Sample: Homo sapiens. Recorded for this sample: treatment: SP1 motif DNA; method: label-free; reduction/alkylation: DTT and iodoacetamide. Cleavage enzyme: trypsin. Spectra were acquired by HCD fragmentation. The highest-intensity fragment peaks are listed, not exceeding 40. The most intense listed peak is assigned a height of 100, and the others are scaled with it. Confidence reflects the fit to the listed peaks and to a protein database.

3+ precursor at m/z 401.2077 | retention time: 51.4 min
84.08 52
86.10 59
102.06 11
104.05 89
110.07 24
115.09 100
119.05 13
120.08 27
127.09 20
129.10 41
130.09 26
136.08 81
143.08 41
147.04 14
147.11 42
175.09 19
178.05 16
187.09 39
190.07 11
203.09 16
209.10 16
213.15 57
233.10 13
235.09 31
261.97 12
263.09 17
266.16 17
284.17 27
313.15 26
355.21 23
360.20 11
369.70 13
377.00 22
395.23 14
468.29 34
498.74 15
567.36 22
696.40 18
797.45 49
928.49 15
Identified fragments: 147.11: y1 +K, 284.17: y2 +H, 355.21: y3 +A, 468.29: y4 +L, 567.36: y5 +V, 696.40: y6 +E, 797.45: y7 +T, 928.49: y8 +M, 143.08: b2 +AA, 129.10: y1-H2O, 130.09: y1-NH3, 266.16: y2-H2O, 115.09: a2, 175.09: int. AM-CO, 203.09: int. AM, 209.10: int. AH, 233.10: int. MT, 235.09: int. MM-CO, 263.09: int. MM, 84.08: K-NH3 immonium, 86.10: L/I immonium, 102.06: E immonium, 104.05: M immonium, 110.07: H immonium
Call: AAMMTEVLAHK (prob. 99%)
Error: +1.5 ppm
Explained intensity: 67%
Source protein: Methylcytosine dioxygenase TET1 (TET1, Q8NFU7)
Residues: 1759-1769
Species: Homo sapiens
Observed mass: 1200.601 Da
Order taken from the database: none